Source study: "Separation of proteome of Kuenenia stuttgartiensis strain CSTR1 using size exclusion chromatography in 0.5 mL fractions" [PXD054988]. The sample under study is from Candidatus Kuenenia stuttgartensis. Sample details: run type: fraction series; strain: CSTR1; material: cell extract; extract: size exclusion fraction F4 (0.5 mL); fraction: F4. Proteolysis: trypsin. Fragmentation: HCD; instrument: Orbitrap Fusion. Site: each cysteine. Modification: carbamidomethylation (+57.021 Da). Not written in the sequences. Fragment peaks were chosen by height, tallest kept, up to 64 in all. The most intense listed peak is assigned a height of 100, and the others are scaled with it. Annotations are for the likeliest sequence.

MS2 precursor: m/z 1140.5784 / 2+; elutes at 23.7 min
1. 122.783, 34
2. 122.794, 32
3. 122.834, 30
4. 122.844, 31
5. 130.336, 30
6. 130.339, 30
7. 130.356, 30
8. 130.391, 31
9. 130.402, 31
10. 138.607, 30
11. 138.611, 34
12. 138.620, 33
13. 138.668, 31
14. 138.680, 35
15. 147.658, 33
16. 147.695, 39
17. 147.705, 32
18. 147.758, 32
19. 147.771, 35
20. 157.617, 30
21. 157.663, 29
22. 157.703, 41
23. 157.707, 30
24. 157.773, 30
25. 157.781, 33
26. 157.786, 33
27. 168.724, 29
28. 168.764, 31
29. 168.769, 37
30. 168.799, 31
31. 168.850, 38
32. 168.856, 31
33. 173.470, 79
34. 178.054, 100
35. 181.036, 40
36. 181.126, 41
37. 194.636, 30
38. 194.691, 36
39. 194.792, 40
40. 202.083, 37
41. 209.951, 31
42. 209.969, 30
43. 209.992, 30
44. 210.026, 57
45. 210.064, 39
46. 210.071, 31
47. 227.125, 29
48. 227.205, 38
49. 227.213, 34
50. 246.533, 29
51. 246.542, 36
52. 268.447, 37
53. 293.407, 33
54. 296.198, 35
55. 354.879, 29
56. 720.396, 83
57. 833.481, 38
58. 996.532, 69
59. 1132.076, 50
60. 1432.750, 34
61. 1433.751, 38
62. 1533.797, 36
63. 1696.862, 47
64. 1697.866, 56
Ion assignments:
- 720.396: y6
- 833.481: y7
- 1432.750: y13
- 1533.797: y14
- 1696.862: y15
- 996.532: y18^2+
- 202.083: b2
- 1132.076: precursor-17^2+
- 1433.751: y13 iso1
- 1697.866: y15 iso1
Assignment: NSSPVVYTGANKNDLPTEFVK (fairly high)
Precursor error: -0.5 ppm; Matched intensity: 20%; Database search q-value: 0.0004; From protein: Putative cytochrome c (CII) (cyt_C2, Q1PZB6); Order not fixed by the main ion series: N1-S2, P4-V6, G9-D14, P16-K21